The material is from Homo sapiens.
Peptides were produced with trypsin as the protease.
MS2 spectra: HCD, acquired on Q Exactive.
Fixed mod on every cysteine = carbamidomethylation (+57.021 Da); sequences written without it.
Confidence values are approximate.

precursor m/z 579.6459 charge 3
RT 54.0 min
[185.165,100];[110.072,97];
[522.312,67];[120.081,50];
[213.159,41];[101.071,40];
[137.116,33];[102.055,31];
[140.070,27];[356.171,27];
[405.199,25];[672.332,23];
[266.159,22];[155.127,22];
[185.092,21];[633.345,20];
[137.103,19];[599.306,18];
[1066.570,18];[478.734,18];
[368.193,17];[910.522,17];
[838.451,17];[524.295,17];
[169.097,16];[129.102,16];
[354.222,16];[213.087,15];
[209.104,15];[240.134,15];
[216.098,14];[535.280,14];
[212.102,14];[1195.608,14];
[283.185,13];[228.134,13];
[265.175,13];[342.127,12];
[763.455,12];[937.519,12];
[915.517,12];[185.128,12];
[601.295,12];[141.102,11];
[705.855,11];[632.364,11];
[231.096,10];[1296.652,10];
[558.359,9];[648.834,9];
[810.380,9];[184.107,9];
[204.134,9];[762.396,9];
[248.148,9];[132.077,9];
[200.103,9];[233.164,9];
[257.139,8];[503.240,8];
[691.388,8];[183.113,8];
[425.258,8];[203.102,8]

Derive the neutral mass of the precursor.
1735.916 Da. Working: subtract the proton mass 1.00728 from the m/z, then multiply by 3.

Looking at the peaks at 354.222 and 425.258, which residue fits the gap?
Gap 71.036: alanine (A), residue mass 71.037.

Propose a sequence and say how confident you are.
QTELFAHFIQPAAQK(+8.01) (very strong)

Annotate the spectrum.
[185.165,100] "?";[110.072,97] "imm. H";
[522.312,67] "y5";[120.081,50] "imm. F";
[213.159,41] "?";[101.071,40] "a1";
[137.116,33] "y1-H2O";[102.055,31] "imm. E";
[140.070,27] "?";[356.171,27] "FAH internal";
[405.199,25] "b7-H2O++";[672.332,23] "b6-H2O";
[266.159,22] "y2-NH3";[155.127,22] "y1";
[185.092,21] "?";[633.345,20] "y11++";
[137.103,19] "?";[599.306,18] "b10-H2O++";
[1066.570,18] "?";[478.734,18] "b8-H2O++";
[368.193,17] "QPAA internal";[910.522,17] "y8";
[838.451,17] "?";[524.295,17] "y9++";
[169.097,16] "PA internal";[129.102,16] "?";
[354.222,16] "y3";[213.087,15] "b2-NH3";
[209.104,15] "AH internal";[240.134,15] "PAA internal";
[216.098,14] "?";[535.280,14] "b9-H2O++";
[212.102,14] "b2-H2O";[1195.608,14] "?";
[283.185,13] "y2";[228.134,13] "?";
[265.175,13] "y2-H2O";[342.127,12] "b3-NH3";
[763.455,12] "y7";[937.519,12] "?";
[915.517,12] "?";[185.128,12] "?";
[601.295,12] "b5-H2O";[141.102,11] "PA-CO internal";
[705.855,11] "?";[632.364,11] "?";
[231.096,10] "TE internal";[1296.652,10] "?";
[558.359,9] "?";[648.834,9] "?";
[810.380,9] "b7-NH3";[184.107,9] "?";
[204.134,9] "?";[762.396,9] "?";
[248.148,9] "?";[132.077,9] "?";
[200.103,9] "AQ internal";[233.164,9] "?";
[257.139,8] "?";[503.240,8] "FAHF internal";
[691.388,8] "?";[183.113,8] "?";
[425.258,8] "y4";[203.102,8] "TE-CO internal"

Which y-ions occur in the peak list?
y1, y2, y3, y4, y5, y7, y8, y9 and y11.

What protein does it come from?
SWI/SNF-related matrix-associated actin-dependent regulator of chromatin subfamily A member 5 (SMARCA5, O60264), residues 98 to 112.